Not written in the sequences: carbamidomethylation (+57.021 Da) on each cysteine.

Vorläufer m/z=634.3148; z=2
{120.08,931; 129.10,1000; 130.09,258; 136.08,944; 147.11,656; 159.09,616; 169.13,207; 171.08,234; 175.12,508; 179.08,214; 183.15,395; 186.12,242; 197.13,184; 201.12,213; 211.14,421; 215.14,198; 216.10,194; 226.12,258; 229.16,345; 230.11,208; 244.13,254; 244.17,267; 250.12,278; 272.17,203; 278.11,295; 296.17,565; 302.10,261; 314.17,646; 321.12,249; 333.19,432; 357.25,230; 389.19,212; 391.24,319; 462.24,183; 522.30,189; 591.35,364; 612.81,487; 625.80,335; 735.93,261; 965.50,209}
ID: (carb)-YNIQDYRPR
Conf.: moderate, 80%
Could also be: -
Observed mass: 1266.615 Da
Interpreted peaks: 136.08 (imm(Y)), 296.17 (y4++), 175.12 (y1), 591.35 (y4), 625.80 (precursor-NH3++), 321.12 (b2), 179.08 (a1), 272.17 (y2)

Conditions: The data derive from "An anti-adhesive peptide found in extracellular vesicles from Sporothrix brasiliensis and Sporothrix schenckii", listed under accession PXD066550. The sample analysed here came from Sporothrix sp. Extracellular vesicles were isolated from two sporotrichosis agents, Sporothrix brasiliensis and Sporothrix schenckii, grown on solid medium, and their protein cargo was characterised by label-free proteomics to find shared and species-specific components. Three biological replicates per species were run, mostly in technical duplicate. The peptides result from digestion with trypsin. Note that the data were acquired on Orbitrap Exploris 480 with HCD fragmentation.